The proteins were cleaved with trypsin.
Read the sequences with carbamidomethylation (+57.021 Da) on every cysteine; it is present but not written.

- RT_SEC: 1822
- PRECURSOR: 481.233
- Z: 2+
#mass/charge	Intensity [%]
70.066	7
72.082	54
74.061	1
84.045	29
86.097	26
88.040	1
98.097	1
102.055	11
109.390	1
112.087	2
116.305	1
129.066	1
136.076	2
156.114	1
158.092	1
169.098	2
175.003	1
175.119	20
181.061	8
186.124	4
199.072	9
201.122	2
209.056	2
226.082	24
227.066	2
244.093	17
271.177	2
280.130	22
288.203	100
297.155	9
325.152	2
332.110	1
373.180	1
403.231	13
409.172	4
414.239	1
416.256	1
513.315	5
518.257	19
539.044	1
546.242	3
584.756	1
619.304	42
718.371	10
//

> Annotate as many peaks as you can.
y1 (175.12) | y2 (288.20) | y3 (403.23) | y4 (518.26) | y5 (619.30) | y6 (718.37) | b2 (244.09) | y1-17 (158.09) | y2-17 (271.18) | b2-18 (226.08) | b2-17 (227.07) | b3-18 (325.15) | a1 (102.06) | internal-VT (201.12) | internal-TDD (332.11) | V immonium (72.08) | T immonium (74.06) | E-18 immonium (84.05) | L/I immonium (86.10) | D immonium (88.04) | R-17 immonium (112.09)

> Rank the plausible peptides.
ENVTDDLR - 99%